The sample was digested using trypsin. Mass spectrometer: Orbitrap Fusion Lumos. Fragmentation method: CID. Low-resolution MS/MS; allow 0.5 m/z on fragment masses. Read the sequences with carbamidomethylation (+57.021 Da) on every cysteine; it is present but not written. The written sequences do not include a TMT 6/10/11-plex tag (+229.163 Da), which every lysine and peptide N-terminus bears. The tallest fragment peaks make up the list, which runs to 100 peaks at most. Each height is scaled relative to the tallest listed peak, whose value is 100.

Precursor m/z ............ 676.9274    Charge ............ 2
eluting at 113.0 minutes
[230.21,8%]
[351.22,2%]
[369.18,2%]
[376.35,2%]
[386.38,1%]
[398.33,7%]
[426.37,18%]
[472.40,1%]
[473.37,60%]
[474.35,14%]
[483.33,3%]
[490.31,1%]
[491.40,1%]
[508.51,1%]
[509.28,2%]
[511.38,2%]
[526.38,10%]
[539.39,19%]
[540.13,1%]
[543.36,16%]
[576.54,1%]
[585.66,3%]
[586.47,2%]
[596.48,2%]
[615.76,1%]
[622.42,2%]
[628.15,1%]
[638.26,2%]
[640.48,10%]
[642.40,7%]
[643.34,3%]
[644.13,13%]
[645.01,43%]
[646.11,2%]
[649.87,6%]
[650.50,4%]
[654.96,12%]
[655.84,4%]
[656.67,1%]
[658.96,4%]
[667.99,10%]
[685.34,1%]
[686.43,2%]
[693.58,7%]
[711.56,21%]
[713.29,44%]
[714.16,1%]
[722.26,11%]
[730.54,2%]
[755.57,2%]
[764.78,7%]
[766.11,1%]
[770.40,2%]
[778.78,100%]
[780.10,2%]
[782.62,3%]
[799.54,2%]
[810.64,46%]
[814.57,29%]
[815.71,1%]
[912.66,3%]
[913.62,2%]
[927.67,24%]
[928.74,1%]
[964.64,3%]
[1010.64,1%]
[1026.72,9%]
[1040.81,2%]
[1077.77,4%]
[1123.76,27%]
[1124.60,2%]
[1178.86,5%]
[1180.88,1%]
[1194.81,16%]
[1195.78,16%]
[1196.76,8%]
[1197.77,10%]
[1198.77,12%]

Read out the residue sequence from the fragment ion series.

The precursor has m/z 676.9274 and charge 2+, which gives a neutral mass of 1351.840 Da.

In the y series, reading runs from the C-terminus and begins at water plus a proton (19.018):
y? 543.36: +524.34 = a gap, left open
y? 642.40: +99.04 = V
y? 713.29: +70.89 = A
y? 814.57: +101.28 = T
y? 927.67: +113.10 = L/I
y? 1026.72: +99.05 = V
Difference between MH+ and the last y ion: 326.13 = P with the terminal +229.16

b series (read from the N-terminus; start 1.007, a proton):
b2 426.37: +425.36 = a gap, perhaps P + V, after taking off the terminal +229.16
b3 539.39: +113.02 = L/I
b4 640.48: +101.09 = T
b5 711.56: +71.08 = A
b6 810.64: +99.08 = V
b8 964.64: +154.00 = a gap, perhaps G + P
b9 1077.77: +113.13 = L/I
b10 1178.86: +101.09 = T
From the last b ion to the whole peptide (MH+ - H2O): 155.98 = R

Partial sequence: PVLTAV[gap 154.00]LTR. Leu and Ile weigh the same, so both are written L.

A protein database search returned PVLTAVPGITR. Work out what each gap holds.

PG weighs 154.074, for the gap of 154.00.
Its calculated mass is 1351.839 Da, and the precursor gives 1351.840.

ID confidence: high
Peak assignments: a2 (398.33); b2 (426.37); a3 (511.38); y5-NH3 (526.38); b3 (539.39); y5 (543.36); b4 (640.48); y6 (642.40); y6 isotope (643.34); p-H2O++ (667.99); b5-H2O (693.58); b5 (711.56); y7 (713.29); y7 isotope (714.16); a6 (782.62); b6 (810.64); y8 (814.57); y8 isotope (815.71); y9 (927.67); y9 isotope (928.74); b8 (964.64); y10 (1026.72); b9 (1077.77); b10 (1178.86)